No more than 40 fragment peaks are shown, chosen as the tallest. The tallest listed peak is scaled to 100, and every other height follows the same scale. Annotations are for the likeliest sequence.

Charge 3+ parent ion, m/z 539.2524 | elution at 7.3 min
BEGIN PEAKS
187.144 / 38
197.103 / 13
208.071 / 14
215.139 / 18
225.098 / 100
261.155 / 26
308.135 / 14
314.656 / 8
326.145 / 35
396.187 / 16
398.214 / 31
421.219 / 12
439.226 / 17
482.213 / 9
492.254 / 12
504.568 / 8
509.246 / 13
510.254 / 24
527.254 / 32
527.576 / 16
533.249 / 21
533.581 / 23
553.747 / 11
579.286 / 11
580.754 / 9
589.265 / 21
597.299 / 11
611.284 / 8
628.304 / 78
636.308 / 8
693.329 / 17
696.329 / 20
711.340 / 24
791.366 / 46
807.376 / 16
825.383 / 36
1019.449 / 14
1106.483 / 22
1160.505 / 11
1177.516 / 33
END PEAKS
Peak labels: 225.098 b2; 628.304 y5; 791.366 y6; 187.144 internal TI-CO; 825.383 b9; 326.145 b3; 1177.516 y11; 527.254 y4; 398.214 y3; 261.155 y2; 711.340 b8; 533.581 precursor-NH3+++; 1106.483 y10; 533.249 precursor-H2O+++; 589.265 y11++; 696.329 y13++; 215.139 internal TI; 693.329 b8-H2O; 439.226 b4; 807.376 b9-H2O; 396.187 y6++; 1019.449 y9; 308.135 b3-H2O; 197.103 a2; 509.246 y4-H2O; 492.254 b5-H2O; 421.219 b4-H2O; 579.286 b6-H2O; 597.299 b6; 553.747 y10++; 580.754 y11-NH3++; 636.308 b7-H2O; 314.656 y5++
ID: SHTIASGGNYTEHNK
Est. probability: 99%
Lower-ranked matches: none in contention
Molecular formula: C67H102N22O25 | Calculated monoisotopic mass: 1614.7386 Da | Precursor mass error: -2.0 ppm | Share of listed intensity explained: 90% | Cleavages seen: 11 of 14 | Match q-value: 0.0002 | From protein: Vacuolar zinc transporter COT1 (COT1, P32798) | Residues: 220-234 | Species: Saccharomyces cerevisiae | Peptide ends: one end was not made by the enzyme | Stretches of unproven order: S1-H2, N14-K15

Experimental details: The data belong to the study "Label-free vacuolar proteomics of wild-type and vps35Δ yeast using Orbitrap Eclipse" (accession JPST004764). Taxon: Saccharomyces cerevisiae. Sample conditions: strain: BY4741; material: isolated vacuoles; genotype: wild type; time: stationary phase. Peptides were produced with trypsin as the protease. Instrument: Orbitrap Eclipse (fragmentation by HCD).